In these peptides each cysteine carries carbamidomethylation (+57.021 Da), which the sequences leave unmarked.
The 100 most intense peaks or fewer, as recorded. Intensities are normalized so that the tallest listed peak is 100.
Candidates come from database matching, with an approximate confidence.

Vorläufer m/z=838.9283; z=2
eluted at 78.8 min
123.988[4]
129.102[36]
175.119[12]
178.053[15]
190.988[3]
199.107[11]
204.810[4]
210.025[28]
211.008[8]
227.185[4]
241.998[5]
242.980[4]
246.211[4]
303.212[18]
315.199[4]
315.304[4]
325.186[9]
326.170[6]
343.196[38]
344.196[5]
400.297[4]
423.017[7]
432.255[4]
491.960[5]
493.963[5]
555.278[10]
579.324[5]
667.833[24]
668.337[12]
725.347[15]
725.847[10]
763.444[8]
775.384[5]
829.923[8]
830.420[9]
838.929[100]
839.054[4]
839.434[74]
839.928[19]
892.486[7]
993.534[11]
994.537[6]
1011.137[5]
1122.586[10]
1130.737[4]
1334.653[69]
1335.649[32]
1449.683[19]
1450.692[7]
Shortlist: {"KVDPDETEALFEKR": "confident"}
Formula: C73H117N19O26; Precursor error: +0.2 ppm; Explained intensity: 77%; Bond coverage: 10 of 13; Observed mass: 1675.842 Da; Order not fixed by the main ion series: K1-V2, P4-D5, A9-L10
Fragment annotation: 175.119 y_1, 303.212 y_2, 315.199 a_3, 325.186 b_3-H2O, 326.170 b_3-NH3, 343.196 b_3, 344.196 b_3 M+1, 432.255 y_3, 555.278 b_5, 579.324 y_4, 667.833 y_11++, 668.337 y_11++ M+1, 725.347 y_12++, 725.847 y_12++ M+1, 763.444 y_6, 829.923 parent-H2O++, 830.420 parent-NH3++, 838.929 parent++, 839.434 parent++ M+1, 839.928 parent++ M+2, 892.486 y_7, 993.534 y_8, 994.537 y_8 M+1, 1122.586 y_9, 1334.653 y_11, 1335.649 y_11 M+1, 1449.683 y_12, 1450.692 y_12 M+1

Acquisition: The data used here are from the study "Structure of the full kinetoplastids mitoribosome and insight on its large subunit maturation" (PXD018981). Species in the dataset: Leishmania tarentolae and Trypanosoma cruzi cruzi. Protein digestion was performed with trypsin. Run on Q Exactive.